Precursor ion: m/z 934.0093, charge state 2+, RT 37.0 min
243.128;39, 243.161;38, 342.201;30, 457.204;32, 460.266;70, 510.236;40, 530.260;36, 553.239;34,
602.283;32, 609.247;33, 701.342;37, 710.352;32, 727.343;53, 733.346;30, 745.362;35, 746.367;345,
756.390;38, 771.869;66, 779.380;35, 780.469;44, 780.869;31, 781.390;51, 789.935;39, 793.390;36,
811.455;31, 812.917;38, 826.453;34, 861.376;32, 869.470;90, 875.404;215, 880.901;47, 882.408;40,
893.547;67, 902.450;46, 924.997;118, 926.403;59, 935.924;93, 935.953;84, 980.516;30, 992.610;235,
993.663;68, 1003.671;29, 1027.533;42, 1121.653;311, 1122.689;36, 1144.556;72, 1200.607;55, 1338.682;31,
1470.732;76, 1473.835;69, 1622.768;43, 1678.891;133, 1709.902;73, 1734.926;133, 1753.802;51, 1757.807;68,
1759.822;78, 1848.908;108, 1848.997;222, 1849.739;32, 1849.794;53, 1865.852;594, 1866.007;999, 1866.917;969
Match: GVLKPGVELVEPTSGNTGI - moderate, 80%
Marked peaks: 342.201 is int. VEL | 457.204 is int. PTSGN | 530.260 is y6-H2O | 746.367 is y8 | 780.469 is b8 | 875.404 is y9 | 893.547 is b9 | 924.997 is prec-H2O 2+ | 992.610 is b10 | 1121.653 is b11 | 1678.891 is b17

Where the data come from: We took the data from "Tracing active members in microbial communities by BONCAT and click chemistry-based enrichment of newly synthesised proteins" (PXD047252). Species listed for the study: Saccharomyces cerevisiae and Escherichia coli str. K-12 substr. W3110. The sample: extract: newly synthesised protein eluate (amino acid-blocked streptavidin beads). Protein cleavage by trypsin. Tandem mass spectra were obtained on Bruker Daltonics timsTOF series.